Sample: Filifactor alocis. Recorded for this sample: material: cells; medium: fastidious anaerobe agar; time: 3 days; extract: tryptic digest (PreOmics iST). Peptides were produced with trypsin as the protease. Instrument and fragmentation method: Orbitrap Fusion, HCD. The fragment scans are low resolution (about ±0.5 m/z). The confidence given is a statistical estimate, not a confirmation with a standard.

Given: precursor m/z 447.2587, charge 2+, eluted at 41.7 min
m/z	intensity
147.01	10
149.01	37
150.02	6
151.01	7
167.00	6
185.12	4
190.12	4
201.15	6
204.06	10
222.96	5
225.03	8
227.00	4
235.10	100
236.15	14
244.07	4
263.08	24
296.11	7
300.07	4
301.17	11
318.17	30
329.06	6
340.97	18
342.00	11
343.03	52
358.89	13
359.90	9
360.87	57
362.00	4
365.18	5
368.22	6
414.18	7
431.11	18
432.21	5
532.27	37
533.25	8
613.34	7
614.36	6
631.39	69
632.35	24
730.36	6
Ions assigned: 147.01 (y1 +K); 204.06 (y2 +G); 318.17 (y3 +N); 431.11 (y4 +I); 532.27 (y5 +T); 631.39 (y6 +V); 263.08 (b2 +YV); 300.07 (y3-H2O); 301.17 (y3-NH3); 414.18 (y4-NH3); 613.34 (y6-H2O); 235.10 (a2); 432.21 (y4+i); 533.25 (y5+i); 632.35 (y6+i)
Leading candidate: YVVTINGK
Certainty: near certain, 99%
Modified residues: none
Chemical formula: C41H68N10O12
Monoisotopic mass: 892.5018 Da
Precursor mass error: +1.2 ppm
Matched intensity: 54%
Backbone bonds with an ion: 6 of 7
Order taken from the database: Y1-V2